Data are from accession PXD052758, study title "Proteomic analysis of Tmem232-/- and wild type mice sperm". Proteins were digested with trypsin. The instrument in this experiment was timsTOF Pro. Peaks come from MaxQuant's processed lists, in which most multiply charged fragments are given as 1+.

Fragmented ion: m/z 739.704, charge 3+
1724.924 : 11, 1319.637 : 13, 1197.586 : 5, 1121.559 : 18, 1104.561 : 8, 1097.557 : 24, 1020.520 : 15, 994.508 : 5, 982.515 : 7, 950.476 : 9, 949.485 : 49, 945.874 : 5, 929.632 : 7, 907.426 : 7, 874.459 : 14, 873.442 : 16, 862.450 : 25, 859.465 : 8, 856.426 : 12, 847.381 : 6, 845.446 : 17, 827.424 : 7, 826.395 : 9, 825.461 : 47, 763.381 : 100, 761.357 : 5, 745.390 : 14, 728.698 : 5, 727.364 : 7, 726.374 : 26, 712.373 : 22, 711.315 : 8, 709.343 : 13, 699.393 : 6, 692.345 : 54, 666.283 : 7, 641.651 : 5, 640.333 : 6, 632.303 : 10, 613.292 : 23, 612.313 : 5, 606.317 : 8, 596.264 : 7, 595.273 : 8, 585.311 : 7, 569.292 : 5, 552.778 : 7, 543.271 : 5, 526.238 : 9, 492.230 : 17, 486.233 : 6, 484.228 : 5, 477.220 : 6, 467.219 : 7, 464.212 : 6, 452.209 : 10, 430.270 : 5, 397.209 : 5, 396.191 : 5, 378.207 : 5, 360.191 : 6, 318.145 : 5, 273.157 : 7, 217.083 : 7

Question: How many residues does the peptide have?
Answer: The peptide has 20 residues.

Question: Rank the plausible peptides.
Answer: AGLQNELFFTFSVASIDTEK
Confidence in the match: high, 99%

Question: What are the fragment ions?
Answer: internal DT = 217.083, internal FFT = 396.191, b5-NH3 = 467.219, y4 = 492.230, b6-NH3 = 596.264, b6 = 613.292, y6 = 692.345, b7-NH3 = 709.343, b7 = 726.374, y7 = 763.381, a8 = 845.446, b8-NH3 = 856.426, y8 = 862.450, b8 = 873.442, y9 = 949.485, b9 = 1020.520, b10 = 1121.559, y11 = 1197.586